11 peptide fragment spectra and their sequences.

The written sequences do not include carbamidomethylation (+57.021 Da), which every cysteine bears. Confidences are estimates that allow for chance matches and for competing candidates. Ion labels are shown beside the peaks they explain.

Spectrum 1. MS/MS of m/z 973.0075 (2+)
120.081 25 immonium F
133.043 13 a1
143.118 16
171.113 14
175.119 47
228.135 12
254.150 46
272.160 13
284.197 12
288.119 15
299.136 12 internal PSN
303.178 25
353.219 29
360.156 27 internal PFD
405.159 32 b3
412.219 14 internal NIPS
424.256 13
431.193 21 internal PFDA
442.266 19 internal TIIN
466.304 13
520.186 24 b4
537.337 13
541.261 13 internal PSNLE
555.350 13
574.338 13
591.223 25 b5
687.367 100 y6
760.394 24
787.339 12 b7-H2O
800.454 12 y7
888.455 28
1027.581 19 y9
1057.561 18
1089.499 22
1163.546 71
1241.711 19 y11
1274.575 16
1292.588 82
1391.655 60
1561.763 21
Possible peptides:
- CPFDAITIINIPSNLEK: probable
Precursor mass error: -1.1 ppm; Explained intensity: 38%; Bonds covered: 7 of 16; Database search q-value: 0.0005

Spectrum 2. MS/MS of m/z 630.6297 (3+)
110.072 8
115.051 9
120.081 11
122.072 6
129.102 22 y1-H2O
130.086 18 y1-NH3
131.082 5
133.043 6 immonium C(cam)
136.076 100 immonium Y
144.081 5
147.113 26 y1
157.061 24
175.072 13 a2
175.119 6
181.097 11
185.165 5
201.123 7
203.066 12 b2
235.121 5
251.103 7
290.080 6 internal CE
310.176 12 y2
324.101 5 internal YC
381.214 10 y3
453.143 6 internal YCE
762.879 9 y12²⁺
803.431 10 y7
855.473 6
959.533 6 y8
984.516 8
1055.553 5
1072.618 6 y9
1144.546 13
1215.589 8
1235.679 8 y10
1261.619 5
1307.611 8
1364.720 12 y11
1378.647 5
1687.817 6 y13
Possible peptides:
- SDYCEYIRPPIDAYK: confident
Precursor mass error: +0.4 ppm; Explained intensity: 64%; Bonds covered: 10 of 14; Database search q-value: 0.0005

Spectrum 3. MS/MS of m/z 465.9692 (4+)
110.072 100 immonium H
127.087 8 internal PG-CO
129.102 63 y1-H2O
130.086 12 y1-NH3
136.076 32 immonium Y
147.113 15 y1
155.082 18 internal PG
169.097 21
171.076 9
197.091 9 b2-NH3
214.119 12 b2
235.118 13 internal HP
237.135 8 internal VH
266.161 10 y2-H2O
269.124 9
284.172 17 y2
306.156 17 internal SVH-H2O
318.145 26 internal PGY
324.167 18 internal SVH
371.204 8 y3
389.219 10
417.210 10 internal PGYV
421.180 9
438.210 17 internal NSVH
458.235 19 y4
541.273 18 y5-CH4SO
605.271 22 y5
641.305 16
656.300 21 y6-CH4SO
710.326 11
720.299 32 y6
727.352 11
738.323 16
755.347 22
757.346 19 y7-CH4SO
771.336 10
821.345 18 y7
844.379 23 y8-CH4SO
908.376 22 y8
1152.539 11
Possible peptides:
- VNSVHPGYVSTDM[Oxidation]SSHK: confident
Precursor mass error: +0.3 ppm; Explained intensity: 80%; Bonds covered: 9 of 16; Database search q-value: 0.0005

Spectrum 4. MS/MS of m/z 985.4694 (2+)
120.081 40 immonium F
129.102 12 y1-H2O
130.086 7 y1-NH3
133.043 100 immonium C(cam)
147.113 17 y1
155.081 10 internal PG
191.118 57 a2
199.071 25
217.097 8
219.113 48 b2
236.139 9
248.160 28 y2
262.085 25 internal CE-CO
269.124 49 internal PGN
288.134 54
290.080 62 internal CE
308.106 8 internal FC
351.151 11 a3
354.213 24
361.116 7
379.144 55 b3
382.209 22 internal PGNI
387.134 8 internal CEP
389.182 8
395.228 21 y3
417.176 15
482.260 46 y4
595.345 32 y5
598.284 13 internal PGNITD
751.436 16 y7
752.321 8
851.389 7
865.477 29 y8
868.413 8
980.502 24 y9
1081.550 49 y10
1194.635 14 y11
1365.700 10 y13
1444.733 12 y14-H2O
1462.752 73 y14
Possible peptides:
- AFCEPGNITDNGVLSFTK: confident
Precursor mass error: -0.4 ppm; Explained intensity: 84%; Bonds covered: 14 of 17; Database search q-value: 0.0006

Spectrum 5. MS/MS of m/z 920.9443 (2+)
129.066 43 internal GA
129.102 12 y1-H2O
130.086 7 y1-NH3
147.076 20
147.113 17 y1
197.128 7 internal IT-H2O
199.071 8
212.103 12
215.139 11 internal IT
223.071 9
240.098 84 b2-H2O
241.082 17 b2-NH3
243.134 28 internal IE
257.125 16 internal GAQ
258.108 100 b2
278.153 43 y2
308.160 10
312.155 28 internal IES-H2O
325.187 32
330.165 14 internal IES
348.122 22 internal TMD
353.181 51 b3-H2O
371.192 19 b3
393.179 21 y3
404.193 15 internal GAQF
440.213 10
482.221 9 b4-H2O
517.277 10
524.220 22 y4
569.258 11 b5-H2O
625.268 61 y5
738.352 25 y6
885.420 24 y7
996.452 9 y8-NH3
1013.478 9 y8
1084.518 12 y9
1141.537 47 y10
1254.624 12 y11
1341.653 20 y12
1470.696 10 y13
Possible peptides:
- EQIESLGAQFITMDMK: confident
Precursor mass error: -0.3 ppm; Explained intensity: 88%; Bonds covered: 14 of 15; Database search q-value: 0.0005

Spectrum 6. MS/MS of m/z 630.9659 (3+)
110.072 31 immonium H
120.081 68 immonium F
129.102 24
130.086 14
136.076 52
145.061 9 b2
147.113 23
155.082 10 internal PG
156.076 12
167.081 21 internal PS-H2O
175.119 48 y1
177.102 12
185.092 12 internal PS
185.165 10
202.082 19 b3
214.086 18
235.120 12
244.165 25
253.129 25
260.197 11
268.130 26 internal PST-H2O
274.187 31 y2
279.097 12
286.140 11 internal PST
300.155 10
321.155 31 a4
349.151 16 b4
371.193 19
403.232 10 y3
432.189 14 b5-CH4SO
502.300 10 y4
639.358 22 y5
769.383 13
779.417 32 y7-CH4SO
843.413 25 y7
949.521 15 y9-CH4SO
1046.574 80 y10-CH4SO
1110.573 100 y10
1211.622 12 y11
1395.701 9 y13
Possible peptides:
- SGGFM[Oxidation]PSTPGIGM[Oxidation]HVEVR: confident
Precursor mass error: -0.3 ppm; Explained intensity: 69%; Bonds covered: 12 of 17; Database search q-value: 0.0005

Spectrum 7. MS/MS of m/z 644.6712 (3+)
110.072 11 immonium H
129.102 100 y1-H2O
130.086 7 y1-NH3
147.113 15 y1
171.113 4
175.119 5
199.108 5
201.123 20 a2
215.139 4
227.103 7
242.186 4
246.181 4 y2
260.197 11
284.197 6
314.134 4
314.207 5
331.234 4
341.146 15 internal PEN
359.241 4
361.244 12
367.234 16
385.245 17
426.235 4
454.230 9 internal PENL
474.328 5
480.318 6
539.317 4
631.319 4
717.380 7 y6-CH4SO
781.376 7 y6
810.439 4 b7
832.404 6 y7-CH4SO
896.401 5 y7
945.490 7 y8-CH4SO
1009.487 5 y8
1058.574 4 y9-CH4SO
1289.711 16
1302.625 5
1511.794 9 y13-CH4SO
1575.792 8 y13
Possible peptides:
- DLKPENLLLDHNM[Oxidation]HVK: probable
Precursor mass error: -0.9 ppm; Explained intensity: 61%; Bonds covered: 7 of 15; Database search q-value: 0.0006

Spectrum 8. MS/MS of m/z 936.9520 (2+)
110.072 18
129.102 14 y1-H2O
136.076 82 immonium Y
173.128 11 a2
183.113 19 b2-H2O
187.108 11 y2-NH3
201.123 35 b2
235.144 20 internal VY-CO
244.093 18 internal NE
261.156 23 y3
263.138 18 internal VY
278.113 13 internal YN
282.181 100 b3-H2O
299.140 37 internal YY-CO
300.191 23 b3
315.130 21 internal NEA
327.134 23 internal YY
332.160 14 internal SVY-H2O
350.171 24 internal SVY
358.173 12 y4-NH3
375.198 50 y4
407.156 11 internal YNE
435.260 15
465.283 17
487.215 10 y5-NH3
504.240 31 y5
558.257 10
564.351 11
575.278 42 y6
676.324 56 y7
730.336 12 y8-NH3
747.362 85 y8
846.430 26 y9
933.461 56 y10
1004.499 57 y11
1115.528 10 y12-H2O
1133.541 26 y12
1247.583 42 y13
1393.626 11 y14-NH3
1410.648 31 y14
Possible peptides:
- ISVYYNEASVATAENGGK: confident
Precursor mass error: -0.4 ppm; Explained intensity: 94%; Bonds covered: 14 of 17; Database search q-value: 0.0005

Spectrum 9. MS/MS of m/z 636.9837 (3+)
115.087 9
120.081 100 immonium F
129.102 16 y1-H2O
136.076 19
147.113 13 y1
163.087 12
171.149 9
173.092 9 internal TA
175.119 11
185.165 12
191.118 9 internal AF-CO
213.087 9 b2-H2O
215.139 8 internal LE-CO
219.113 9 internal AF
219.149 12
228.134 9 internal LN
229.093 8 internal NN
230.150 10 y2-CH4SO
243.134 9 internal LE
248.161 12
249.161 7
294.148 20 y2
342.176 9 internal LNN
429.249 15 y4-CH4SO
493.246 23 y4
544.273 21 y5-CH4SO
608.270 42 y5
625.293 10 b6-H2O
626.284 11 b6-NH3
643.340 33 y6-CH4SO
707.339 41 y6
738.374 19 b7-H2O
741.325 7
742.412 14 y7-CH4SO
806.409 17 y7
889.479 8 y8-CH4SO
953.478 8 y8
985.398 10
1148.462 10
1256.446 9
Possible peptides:
- ETALNNLEAFVVDAQM[Oxidation]K: probable
Precursor mass error: -0.3 ppm; Explained intensity: 78%; Bonds covered: 7 of 16; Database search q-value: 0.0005

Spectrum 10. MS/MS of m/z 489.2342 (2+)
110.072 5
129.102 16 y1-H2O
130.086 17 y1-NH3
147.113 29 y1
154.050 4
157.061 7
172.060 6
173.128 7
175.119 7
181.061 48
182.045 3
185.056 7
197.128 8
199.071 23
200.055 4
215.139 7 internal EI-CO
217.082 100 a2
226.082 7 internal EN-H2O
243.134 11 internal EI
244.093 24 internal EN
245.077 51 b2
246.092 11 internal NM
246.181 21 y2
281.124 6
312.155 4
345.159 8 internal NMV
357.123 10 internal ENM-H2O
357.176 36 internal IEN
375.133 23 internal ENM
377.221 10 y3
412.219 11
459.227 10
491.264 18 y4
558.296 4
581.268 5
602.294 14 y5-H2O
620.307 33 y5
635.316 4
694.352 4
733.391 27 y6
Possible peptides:
- DEIENMVK: confident
Precursor mass error: +0.3 ppm; Explained intensity: 73%; Bonds covered: 6 of 7; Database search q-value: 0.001

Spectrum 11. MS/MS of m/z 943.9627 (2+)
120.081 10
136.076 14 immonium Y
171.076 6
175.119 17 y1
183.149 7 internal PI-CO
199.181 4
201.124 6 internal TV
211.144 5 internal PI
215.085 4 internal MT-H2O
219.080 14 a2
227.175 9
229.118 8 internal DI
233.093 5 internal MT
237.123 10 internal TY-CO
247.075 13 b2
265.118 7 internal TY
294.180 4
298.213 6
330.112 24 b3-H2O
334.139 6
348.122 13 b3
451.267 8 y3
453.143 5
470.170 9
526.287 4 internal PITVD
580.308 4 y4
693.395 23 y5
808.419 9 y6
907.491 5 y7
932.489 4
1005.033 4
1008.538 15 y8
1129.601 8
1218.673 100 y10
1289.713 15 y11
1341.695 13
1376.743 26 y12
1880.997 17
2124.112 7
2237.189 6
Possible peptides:
- DMTYSAPITVDIEYIR: confident
Precursor mass error: -1.2 ppm; Explained intensity: 75%; Bonds covered: 12 of 15; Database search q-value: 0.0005

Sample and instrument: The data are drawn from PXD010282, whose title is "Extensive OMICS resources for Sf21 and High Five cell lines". Species listed for the study: Spodoptera frugiperda and Trichoplusia ni. Enzyme used for proteolysis: trypsin. Charge deconvolution was applied to those fragments whose charge was readable.